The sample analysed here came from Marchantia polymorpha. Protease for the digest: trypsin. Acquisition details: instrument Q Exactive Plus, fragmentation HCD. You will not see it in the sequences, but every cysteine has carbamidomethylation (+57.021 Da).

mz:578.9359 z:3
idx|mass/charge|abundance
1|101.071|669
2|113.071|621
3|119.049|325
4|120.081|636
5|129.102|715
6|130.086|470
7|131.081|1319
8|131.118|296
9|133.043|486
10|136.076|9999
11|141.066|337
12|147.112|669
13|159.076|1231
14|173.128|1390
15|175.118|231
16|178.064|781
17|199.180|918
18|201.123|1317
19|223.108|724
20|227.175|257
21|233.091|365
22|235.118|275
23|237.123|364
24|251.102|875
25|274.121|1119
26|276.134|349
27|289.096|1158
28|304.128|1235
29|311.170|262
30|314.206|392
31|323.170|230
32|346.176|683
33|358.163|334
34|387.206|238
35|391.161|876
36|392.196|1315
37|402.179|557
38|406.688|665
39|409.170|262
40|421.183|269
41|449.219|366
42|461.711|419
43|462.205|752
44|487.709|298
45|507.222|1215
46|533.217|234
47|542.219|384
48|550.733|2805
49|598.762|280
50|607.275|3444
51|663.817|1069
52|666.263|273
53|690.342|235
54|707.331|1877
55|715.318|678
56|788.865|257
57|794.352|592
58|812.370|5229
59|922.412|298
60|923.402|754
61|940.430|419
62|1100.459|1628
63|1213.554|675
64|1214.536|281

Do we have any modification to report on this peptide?
Yes. On the peptide: deamidation on N12.

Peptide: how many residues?
It contains 16 residues.

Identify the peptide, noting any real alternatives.
GTYSIICQPHAN[Deamidated]GGMK
ID confidence: 0.99

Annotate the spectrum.
y1 (147.112), y4 (392.196), y5 (507.222), y7 (715.318), y7^2 (358.163), y8 (812.370), y8^2 (406.688), y9 (940.430), y10 (1100.459), y10^2 (550.733), y11^2 (607.275), y12^2 (663.817), y13^2 (707.331), y14^2 (788.865), b2 (159.076), b4 (409.170), y1-18 (129.102), y1-17 (130.086), y9-17 (923.402), y9-17^2 (462.205), y10-17^2 (542.219), y11-17^2 (598.762), b2-18 (141.066), b3-18 (304.128), b4-18 (391.161), a2 (131.081), internal-SI-28 (173.128), internal-II-28 (199.180), internal-SI (201.123), internal-YS-28 (223.108), internal-II (227.175), internal-YS-18 (233.091), internal-PH (235.118), internal-YS (251.102), internal-IC (274.121), internal-CQ (289.096), internal-SII (314.206), internal-IIC (387.206), internal-ICQ (402.179), internal-PHAN[Deamidated] (421.183), immonium Q (101.071), immonium C(cam) (133.043), immonium Y (136.076)

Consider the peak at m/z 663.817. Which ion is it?
The peak at m/z 663.817 is the ion y12^2, which here means the last 12 residues (IICQPHANGGMK), charge 2+.